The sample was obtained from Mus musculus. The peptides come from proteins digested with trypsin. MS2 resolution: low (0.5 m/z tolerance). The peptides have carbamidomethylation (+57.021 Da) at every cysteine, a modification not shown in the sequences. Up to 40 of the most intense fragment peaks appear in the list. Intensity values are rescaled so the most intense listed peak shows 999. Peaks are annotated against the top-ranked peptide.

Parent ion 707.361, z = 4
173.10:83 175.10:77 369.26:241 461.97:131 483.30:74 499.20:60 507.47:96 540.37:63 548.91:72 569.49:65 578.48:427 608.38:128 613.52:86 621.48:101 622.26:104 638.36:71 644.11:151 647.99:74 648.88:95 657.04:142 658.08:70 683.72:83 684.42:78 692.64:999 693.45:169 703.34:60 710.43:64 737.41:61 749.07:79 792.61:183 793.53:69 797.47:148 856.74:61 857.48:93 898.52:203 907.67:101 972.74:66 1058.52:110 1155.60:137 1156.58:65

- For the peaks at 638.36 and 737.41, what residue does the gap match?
  Gap 99.05: valine (V), residue mass 99.07.

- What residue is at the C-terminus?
  The residue is arginine (R).

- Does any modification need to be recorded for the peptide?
  Nope.

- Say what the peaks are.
  175.10 y1
499.20 y4
608.38 y11^2
644.11 y12^2
692.64 y13^2
461.97 y13^3
749.07 y14^2
792.61 y15^2
907.67 y17^2
173.10 b3^2
638.36 b5
737.41 b6
369.26 b6^2
507.47 b8^2
622.26 b10^2
483.30 b4-18
797.47 b14-18^2
1155.60 b21-18^2

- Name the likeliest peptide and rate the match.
  QTDRHVFETESLPASNQSSGRKPVR
Assignment confidence: firm, 99%
Other contenders: n/a